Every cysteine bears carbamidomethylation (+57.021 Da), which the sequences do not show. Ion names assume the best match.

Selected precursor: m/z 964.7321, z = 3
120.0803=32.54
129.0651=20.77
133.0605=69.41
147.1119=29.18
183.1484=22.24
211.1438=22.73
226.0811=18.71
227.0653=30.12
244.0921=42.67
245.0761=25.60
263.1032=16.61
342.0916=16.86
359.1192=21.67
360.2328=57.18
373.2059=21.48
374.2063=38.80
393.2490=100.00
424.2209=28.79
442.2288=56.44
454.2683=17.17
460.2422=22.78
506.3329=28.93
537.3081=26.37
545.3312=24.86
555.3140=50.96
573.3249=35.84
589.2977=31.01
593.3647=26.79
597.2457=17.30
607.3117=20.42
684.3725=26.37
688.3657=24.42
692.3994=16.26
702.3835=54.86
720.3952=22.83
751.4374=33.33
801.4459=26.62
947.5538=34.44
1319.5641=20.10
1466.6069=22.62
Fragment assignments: 360.23: y(3); 244.09: b(2); 120.08: imm. F; 227.07: b(2)-NH3; 147.11: y(1); 359.12: b(3); 226.08: b(2)-H2O; 342.09: b(3)-NH3
Peptide call: DQDEQEELDFLFDEEM[+15.9949]EQMDGRK, probability 40%; else DQDEQEELDFLFDEEMEQM[+15.9949]DGRK, probability 20%
Localization is not certain.

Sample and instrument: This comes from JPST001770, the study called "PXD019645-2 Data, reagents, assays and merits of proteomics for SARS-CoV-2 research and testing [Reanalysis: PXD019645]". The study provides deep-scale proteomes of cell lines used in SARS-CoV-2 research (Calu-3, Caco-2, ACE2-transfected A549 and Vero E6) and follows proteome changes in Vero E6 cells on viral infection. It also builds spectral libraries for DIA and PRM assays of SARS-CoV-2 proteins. The sample was digested using trypsin. Which instrument? Orbitrap Fusion Lumos.